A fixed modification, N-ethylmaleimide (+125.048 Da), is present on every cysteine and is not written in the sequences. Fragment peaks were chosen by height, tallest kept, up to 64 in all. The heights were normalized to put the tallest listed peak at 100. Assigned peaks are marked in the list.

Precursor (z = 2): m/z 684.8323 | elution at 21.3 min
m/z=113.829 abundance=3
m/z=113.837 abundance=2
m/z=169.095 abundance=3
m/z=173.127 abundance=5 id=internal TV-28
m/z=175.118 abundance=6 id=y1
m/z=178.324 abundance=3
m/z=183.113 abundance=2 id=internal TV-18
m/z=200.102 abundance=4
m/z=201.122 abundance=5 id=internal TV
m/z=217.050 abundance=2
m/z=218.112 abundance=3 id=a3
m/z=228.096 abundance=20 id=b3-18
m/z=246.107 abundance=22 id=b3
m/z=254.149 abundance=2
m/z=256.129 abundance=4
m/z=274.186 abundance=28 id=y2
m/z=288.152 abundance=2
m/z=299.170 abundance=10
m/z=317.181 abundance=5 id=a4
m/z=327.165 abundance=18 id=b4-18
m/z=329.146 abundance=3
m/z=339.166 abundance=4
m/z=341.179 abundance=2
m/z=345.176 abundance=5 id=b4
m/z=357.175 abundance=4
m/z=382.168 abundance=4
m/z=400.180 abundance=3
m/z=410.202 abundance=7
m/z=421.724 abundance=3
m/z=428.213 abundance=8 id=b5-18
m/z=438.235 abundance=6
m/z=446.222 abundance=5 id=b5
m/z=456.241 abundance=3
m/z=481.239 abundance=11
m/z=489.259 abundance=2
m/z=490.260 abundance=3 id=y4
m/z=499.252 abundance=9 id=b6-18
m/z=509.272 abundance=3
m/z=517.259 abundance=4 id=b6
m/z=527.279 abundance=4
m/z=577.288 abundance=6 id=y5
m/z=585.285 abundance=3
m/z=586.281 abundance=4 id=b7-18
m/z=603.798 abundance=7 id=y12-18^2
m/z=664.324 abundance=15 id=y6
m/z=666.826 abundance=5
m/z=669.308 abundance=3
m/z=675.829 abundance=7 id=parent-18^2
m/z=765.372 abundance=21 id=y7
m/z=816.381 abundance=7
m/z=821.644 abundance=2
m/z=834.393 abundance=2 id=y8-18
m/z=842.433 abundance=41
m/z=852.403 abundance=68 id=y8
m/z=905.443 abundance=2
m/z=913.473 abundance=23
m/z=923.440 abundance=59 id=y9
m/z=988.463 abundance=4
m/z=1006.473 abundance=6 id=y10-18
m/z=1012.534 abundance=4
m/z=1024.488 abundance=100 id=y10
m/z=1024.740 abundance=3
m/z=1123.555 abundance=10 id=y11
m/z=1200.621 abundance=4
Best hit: SGTVTASTSSTDVR
Confidence in the match: 99%
Modified residues: none; Formula: C53H93N17O25; Monoisotopic mass: 1367.6529 Da; Precursor error: -2.0 ppm; Explained intensity: 70%; Bond coverage: 10 of 13; Precursor neutral mass: 1367.650 Da; Residues the ladder does not order: S1-T3, T11-D12

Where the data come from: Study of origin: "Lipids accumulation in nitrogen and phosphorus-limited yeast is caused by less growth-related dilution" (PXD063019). The study covers Yarrowia lipolytica and Rhodotorula toruloides. The sample: strain: IFO0880; material: cells; method: label-free data-dependent acquisition, Orbitrap Fusion Lumos. The protease here was trypsin. Fragmentation | HCD.